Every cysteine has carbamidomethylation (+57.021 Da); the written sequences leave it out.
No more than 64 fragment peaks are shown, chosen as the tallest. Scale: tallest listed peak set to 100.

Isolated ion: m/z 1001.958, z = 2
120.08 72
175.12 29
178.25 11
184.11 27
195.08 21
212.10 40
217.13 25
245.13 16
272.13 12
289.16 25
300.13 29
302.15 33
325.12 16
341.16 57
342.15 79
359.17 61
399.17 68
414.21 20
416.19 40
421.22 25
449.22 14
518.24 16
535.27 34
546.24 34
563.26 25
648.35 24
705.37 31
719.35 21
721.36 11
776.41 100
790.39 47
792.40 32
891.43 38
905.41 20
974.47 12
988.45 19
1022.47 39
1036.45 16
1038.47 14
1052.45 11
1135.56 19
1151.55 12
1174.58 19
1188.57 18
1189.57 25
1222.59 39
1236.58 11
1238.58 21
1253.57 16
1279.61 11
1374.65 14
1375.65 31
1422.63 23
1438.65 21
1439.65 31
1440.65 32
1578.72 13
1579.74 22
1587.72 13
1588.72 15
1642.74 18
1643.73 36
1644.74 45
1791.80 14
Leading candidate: NPFGFW(diox)SIMDAGPYVNR (prob. 90%)
PTMs: dioxidation on W6
Share of listed intensity explained: 62%
Backbone bonds with an ion: 13 of 16
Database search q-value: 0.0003
Order not fixed by the main ion series: N1-P2, P13-V15
Explained peaks:
m/z 175.12: y1
m/z 289.16: y2
m/z 648.35: y5
m/z 705.37: y6
m/z 776.41: y7
m/z 891.43: y8
m/z 1022.47: y9
m/z 1135.56: y10
m/z 1222.59: y11
m/z 1440.65: y12
m/z 1587.72: y13
m/z 1644.74: y14
m/z 212.10: b2
m/z 359.17: b3
m/z 416.19: b4
m/z 563.26: b5
m/z 272.13: y2-NH3
m/z 195.08: b2-NH3
m/z 341.16: b3-H2O
m/z 342.15: b3-NH3
m/z 399.17: b4-NH3
m/z 546.24: b5-NH3
m/z 184.11: a2
m/z 535.27: a5
m/z 217.13: int. PF-CO
m/z 245.13: int. PF
m/z 302.15: int. PFG
m/z 449.22: int. PFGF
m/z 120.08: imm. F
m/z 1588.72: y13+i

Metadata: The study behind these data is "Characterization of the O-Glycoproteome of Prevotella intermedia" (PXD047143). The sample was prepared from Prevotella intermedia ATCC 25611 = DSM 20706. Experimental condition: strain: ATCC 25611. Proteins were proteolysed with trypsin. The data come from Orbitrap Fusion Lumos.